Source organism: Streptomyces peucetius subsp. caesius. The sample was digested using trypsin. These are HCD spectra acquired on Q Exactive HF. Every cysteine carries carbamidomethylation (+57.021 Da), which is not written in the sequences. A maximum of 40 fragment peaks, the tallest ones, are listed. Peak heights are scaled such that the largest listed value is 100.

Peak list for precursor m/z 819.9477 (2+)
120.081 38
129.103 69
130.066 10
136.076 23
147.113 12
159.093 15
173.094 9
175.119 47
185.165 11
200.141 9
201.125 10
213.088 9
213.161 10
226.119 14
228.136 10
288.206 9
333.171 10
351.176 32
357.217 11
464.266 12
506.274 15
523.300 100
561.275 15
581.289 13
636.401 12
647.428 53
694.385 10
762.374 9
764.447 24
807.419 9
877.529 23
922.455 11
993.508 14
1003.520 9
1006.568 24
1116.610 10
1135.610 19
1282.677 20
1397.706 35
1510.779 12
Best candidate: KLDFEEIQIPPGPR, 0.99
Modified residues: none | Matched intensity: 49% | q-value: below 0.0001 | Protein match: Energy-dependent translational throttle protein EttA (ettA, A0ABY6I5B5) | Position in protein: 303-316 | Organism: Streptomyces peucetius | Measured neutral mass: 1637.881 Da | Order not fixed by the main ion series: P10-P13
Assignments:
120.081 38 imm(F)
129.103 69 none
130.066 10 none
136.076 23 none
147.113 12 none
159.093 15 none
173.094 9 none
175.119 47 y1
185.165 11 none
200.141 9 none
201.125 10 none
213.088 9 none
213.161 10 none
226.119 14 none
228.136 10 none
288.206 9 none
333.171 10 none
351.176 32 none
357.217 11 b3
464.266 12 none
506.274 15 y5-NH3
523.300 100 y5
561.275 15 none
581.289 13 none
636.401 12 none
647.428 53 none
694.385 10 none
762.374 9 b6
764.447 24 y7
807.419 9 none
877.529 23 y8
922.455 11 none
993.508 14 none
1003.520 9 b8
1006.568 24 y9
1116.610 10 b9
1135.610 19 y10
1282.677 20 y11
1397.706 35 y12
1510.779 12 y13